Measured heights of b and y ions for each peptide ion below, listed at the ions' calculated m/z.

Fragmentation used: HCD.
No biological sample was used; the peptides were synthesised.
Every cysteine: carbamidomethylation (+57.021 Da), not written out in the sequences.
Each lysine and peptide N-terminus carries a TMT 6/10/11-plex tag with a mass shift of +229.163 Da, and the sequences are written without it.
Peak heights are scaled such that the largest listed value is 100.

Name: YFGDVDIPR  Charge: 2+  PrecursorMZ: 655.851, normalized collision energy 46
[175.119 100] "y1",[272.172 58] "y2"
[385.256 68] "y3",[393.234 39] "b1"
[540.302 11] "b2",[597.323 11] "b3"
[599.351 16] "y5",[712.350 71] "b4"
[714.378 1] "y6",[771.400 2] "y7"
[811.419 6] "b5",[918.468 2] "y8"
[926.446 24] "b6"

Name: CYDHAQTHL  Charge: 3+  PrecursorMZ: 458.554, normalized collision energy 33
[132.102 19] "y1",[269.161 38] "y2"
[353.685 21] "y6^2+",[370.208 15] "y3"
[390.201 28] "b1",[403.179 97] "b4^2+"
[411.199 2] "y7^2+",[438.697 41] "b5^2+"
[498.267 9] "y4",[502.727 66] "b6^2+"
[553.264 41] "b2",[569.304 36] "y5"
[621.780 8] "b8^2+",[668.291 100] "b3"
[706.363 5] "y6",[805.350 9] "b4"
[876.387 8] "b5",[1004.446 4] "b6"
[1105.493 3] "b7"

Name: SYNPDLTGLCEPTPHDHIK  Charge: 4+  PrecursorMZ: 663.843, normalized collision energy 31
[376.276 18] "y1",[439.756 5] "y5^2+"
[480.266 5] "b2",[488.282 47] "y6^2+"
[489.360 6] "y2",[538.806 3] "y7^2+"
[578.633 8] "y13^3+",[587.333 81] "y8^2+"
[594.308 65] "b3",[626.419 11] "y3"
[651.854 12] "y9^2+",[731.869 100] "y10^2+"
[741.446 7] "y4",[788.411 24] "y11^2+"
[806.388 79] "b5",[816.922 86] "y12^2+"
[867.446 53] "y13^2+",[878.505 3] "y5"
[919.472 22] "b6",[923.988 14] "y14^2+"
[975.557 12] "y6",[1020.520 9] "b7"
[1077.541 25] "b8",[1173.658 10] "y8"
[1190.625 9] "b9"